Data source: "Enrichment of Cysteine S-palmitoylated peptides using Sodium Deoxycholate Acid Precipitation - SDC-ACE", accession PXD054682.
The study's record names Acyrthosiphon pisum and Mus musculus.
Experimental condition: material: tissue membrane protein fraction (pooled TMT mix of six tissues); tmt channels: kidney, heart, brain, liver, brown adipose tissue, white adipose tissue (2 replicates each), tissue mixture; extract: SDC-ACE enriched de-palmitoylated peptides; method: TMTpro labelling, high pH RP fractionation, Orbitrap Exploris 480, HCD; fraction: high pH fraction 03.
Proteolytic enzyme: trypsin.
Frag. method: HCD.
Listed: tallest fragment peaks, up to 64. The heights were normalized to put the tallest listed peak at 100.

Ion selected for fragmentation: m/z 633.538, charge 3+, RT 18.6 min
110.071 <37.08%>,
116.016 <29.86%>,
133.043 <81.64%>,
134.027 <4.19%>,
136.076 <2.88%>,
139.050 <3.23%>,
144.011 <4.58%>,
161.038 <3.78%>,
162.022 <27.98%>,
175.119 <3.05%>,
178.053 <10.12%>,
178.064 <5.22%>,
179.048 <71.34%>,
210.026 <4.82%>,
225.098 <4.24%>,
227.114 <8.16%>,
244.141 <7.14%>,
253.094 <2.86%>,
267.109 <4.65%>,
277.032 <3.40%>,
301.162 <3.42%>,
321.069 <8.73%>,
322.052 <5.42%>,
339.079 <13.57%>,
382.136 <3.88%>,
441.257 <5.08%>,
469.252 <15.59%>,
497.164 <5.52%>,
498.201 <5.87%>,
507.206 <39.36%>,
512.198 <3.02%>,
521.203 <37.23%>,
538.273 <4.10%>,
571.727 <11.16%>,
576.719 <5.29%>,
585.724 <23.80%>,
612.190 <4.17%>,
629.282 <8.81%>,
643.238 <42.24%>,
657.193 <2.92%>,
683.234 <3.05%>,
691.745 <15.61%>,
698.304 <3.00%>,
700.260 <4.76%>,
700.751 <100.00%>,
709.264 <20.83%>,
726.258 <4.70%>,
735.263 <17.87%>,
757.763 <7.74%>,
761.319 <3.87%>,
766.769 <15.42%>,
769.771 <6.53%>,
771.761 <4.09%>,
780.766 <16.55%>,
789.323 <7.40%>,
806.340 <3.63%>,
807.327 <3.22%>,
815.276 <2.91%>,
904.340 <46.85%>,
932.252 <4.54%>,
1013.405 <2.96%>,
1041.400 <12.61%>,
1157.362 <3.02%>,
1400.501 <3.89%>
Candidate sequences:
* SRGPAC(+57.02)C(+57.02)DHEDDC(+57.02)C(+57.02)C(+57.02)	0.99
Modifications: carbamidomethylation on C6, carbamidomethylation on C7, carbamidomethylation on C13, carbamidomethylation on C14 and carbamidomethylation on C15 | Backbone bonds with an ion: 11 of 14 | Protein match: KPRP N-terminal and LCE C-terminal like protein (Kplce, G5E8Z3) | Species: Mus musculus | Measured neutral mass: 1897.592 Da
Fragment matches:
- 110.07: immonium H
- 133.04: immonium C(cam)
- 161.04: y1-18
- 179.05: y1
- 225.10: internal DH-28
- 227.11: b2-17
- 244.14: b2
- 253.09: internal DH
- 267.11: internal HE
- 301.16: b3
- 321.07: y2-18
- 339.08: y2
- 382.14: internal DHE
- 441.26: a5
- 469.25: b5
- 497.16: internal DHED
- 512.20: b9-18^2
- 521.20: b9^2
- 576.72: b10-18^2
- 585.72: b10^2
- 629.28: b6
- 643.24: b11^2
- 691.75: b12-18^2
- 700.75: b12^2
- 771.76: b13-18^2
- 780.77: b13^2
- 904.34: b8
- 1013.41: a9
- 1041.40: b9
- 1400.50: b12